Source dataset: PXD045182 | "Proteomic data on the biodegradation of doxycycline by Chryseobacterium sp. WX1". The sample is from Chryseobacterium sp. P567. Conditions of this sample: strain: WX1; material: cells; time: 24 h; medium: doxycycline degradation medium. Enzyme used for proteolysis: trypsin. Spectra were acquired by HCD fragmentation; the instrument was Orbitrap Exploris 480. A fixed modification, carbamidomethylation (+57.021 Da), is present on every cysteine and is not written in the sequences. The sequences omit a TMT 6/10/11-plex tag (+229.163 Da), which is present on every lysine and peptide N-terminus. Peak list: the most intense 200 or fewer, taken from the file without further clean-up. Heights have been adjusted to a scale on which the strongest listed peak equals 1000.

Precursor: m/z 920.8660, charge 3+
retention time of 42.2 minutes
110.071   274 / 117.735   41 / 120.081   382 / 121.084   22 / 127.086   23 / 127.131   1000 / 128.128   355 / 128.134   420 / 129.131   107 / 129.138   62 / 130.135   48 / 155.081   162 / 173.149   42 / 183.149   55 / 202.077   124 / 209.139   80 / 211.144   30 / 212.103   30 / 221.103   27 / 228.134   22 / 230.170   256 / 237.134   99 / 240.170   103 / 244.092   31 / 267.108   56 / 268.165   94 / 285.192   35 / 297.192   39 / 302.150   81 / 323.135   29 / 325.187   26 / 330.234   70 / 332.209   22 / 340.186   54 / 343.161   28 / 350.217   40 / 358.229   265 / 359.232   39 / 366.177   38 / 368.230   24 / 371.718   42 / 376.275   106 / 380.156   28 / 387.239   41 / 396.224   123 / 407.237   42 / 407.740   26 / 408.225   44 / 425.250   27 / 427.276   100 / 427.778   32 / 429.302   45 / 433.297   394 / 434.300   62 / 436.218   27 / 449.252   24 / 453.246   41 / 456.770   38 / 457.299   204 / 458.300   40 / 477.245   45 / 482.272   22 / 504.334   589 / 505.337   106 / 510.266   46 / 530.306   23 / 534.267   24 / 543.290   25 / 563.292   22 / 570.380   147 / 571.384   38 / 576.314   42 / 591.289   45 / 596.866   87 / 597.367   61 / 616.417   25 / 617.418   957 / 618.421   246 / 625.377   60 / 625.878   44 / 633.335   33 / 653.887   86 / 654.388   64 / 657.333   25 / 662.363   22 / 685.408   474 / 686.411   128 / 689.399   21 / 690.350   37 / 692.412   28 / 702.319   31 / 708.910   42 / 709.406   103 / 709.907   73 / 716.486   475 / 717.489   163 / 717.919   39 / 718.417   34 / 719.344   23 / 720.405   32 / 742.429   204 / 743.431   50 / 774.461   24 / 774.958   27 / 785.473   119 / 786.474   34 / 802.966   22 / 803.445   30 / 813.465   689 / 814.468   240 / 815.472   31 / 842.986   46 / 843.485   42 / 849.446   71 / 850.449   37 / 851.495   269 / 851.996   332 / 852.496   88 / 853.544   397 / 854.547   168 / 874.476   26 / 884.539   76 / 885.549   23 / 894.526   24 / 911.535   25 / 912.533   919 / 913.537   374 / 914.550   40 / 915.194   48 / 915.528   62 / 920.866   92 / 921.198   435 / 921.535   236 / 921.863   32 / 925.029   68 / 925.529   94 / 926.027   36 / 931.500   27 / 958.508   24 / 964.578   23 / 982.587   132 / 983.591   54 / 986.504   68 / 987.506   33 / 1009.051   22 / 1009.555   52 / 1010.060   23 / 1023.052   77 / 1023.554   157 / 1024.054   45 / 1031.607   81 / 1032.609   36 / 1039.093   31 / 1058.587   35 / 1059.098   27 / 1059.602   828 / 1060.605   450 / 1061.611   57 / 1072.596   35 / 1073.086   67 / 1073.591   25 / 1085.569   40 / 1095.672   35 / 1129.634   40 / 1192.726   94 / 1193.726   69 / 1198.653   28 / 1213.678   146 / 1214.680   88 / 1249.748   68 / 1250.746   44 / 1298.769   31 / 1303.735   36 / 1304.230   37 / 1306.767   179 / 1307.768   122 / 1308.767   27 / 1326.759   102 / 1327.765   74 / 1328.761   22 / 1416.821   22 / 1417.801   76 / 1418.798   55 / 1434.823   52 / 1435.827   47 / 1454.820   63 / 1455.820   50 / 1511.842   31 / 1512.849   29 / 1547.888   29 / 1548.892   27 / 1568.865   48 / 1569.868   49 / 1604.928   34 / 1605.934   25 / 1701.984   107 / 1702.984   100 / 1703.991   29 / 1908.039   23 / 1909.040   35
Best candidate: QVLDGAVFPGIQGGPLEHVIAGK (confidence 0.99)
Elemental formula: C121[13C]8H208N30[15N]2O34
Backbone bonds with an ion: 22 of 22
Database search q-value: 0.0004
Precursor neutral mass: 2759.576 Da
Peptide ends: one end was not made by the enzyme
Order not shown by the fragments: none
Ion assignments:
376.275  y1+ +K
433.297  y2+ +G
504.334  y3+ +A
617.418  y4+ +I
716.486  y5+ +V
853.544  y6+ +H
427.276  y6++
982.587  y7+ +E
1095.672  y8+ +L
1192.726  y9+ +P
596.866  y9++
1249.748  y10+ +G
625.377  y10++
1306.767  y11+ +G
653.887  y11++
1434.823  y12+ +Q
717.919  y12++
774.461  y13++ +I
1604.928  y14+ +G
802.966  y14++
1701.984  y15+ +P
851.495  y15++
925.029  y16++ +F
358.229  b1+ +Q
457.299  b2+ +V
570.380  b3+ +L
685.408  b4+ +D
742.429  b5+ +G
813.465  b6+ +A
912.533  b7+ +V
1059.602  b8+ +F
1213.678  b10+ +PG
1326.759  b11+ +I
1454.820  b12+ +Q
1511.842  b13+ +G
1568.865  b14+ +G
1908.039  b17+ +PLE
1023.052  b18++ +H
1072.596  b19++ +V
964.578  y7-H2O+
1416.821  y12-H2O+
1417.801  y12-NH3+
708.910  y12-H2O++
709.406  y12-NH3++
842.986  y15-NH3++
894.526  b7-H2O+
330.234  a1+
429.302  a2+
785.473  a6+
884.539  a7+
1031.607  a8+
1298.769  a11+
915.194  prec-NH3+++
920.866  prec+++
127.086  internal PG-CO
155.081  internal PG
183.149  internal PL-CO
209.139  internal HV-CO
211.144  internal PL
212.103  internal GGP
228.134  internal GAV
237.134  internal HV
244.092  internal DGA
267.108  internal EH
268.165  internal PGI
302.150  internal FPG
325.187  internal GGPL
340.186  internal PLE
343.161  internal DGAV
350.217  internal HVI
366.177  internal EHV
396.224  internal PGIQ
453.246  internal PGIQG
477.245  internal PLEH
510.266  internal PGIQGG
576.314  internal PLEHV
689.399  internal PLEHVI
110.071  imm. H
120.081  imm. F
230.170  whole tag
127.131  tag reporter
128.128  tag reporter
128.134  tag reporter
129.131  tag reporter
129.138  tag reporter
130.135  tag reporter
121.084  imm. F iso1
359.232  b1+ iso1
427.778  y6++ iso1
434.300  y2+ iso1
458.300  b2+ iso1
505.337  y3+ iso1
571.384  b3+ iso1
597.367  y9++ iso1
618.421  y4+ iso1
625.878  y10++ iso1
654.388  y11++ iso1
686.411  b4+ iso1
709.907  y12-NH3++ iso1
717.489  y5+ iso1
718.417  y12++ iso1
743.431  b5+ iso1
774.958  y13++ iso1
786.474  a6+ iso1
814.468  b6+ iso1
815.472  b6+ iso2
843.485  y15-NH3++ iso1
851.996  y15++ iso1
852.496  y15++ iso2
854.547  y6+ iso1
885.549  a7+ iso1
913.537  b7+ iso1
915.528  prec-NH3+++ iso1
925.529  y16++ iso1
926.027  y16++ iso2
983.591  y7+ iso1
1023.554  b18++ iso1
1024.054  b18++ iso2
1032.609  a8+ iso1
1060.605  b8+ iso1
1061.611  b8+ iso2
1193.726  y9+ iso1
1214.680  b10+ iso1
1250.746  y10+ iso1
1307.768  y11+ iso1
1308.767  y11+ iso2
1327.765  b11+ iso1
1328.761  b11+ iso2
1418.798  y12-NH3+ iso1
1435.827  y12+ iso1
1455.820  b12+ iso1
1512.849  b13+ iso1
1569.868  b14+ iso1
1605.934  y14+ iso1
1702.984  y15+ iso1
1703.991  y15+ iso2
1909.040  b17+ iso1